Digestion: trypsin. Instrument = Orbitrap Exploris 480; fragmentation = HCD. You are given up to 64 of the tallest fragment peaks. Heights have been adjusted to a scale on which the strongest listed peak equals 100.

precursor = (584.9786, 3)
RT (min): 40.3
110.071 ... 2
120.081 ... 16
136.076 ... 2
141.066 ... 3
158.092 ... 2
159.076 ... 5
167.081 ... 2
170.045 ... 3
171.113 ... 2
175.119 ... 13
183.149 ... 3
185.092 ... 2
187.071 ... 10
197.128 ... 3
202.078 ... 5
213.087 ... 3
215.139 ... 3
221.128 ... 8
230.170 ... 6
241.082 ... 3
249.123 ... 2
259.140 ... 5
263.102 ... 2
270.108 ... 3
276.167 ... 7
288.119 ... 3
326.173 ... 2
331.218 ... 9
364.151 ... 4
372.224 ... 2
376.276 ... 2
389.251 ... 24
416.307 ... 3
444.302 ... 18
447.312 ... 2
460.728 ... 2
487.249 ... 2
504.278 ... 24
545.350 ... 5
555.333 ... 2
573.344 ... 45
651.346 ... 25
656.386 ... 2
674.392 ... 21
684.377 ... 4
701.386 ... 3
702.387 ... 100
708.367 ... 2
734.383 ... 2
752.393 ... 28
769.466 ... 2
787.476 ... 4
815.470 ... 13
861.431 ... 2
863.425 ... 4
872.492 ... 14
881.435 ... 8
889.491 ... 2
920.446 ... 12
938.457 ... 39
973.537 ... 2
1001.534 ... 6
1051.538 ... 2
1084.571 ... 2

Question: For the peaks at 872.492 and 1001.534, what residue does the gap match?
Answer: The match is glutamate (E): gap 129.042, residue mass 129.043.

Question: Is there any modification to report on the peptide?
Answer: Yes, the peptide has a TMT 6/10/11-plex tag on the N-terminus.

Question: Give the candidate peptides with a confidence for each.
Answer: (tmt)-TLEEIGETFDLTR, 0.99

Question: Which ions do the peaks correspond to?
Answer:
  120.081 imm F
  158.092 y1-17
  159.076 int(GE-28)
  171.113 int(IG)
  175.119 y1
  187.071 int(GE)
  197.128 int(LT-18)
  215.139 int(LT)
  221.128 int(TF-28)
  230.170 whole tag
  249.123 int(TF)
  259.140 y2-17
  263.102 int(FD)
  270.108 int(GET-18)
  276.167 y2
  288.119 int(GET)
  326.173 y5^2
  331.218 b1
  364.151 int(TFD)
  372.224 y3-17
  389.251 y3
  416.307 a2
  444.302 b2
  460.728 y8-18^2
  487.249 y4-17
  504.278 y4
  545.350 a3
  555.333 b3-18
  573.344 b3
  651.346 y5
  674.392 a4
  684.377 b4-18
  702.387 b4
  734.383 y6-18
  752.393 y6
  787.476 a5
  815.470 b5
  863.425 y7-18
  872.492 b6
  881.435 y7
  920.446 y8-18
  938.457 y8
  973.537 a7
  1001.534 b7
  1051.538 y9
  1084.571 b8-18

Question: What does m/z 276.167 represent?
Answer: The annotation at m/z 276.167 is y2, which stands for the last 2 residues (TR), charge 1+.

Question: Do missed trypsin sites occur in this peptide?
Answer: Count: 0.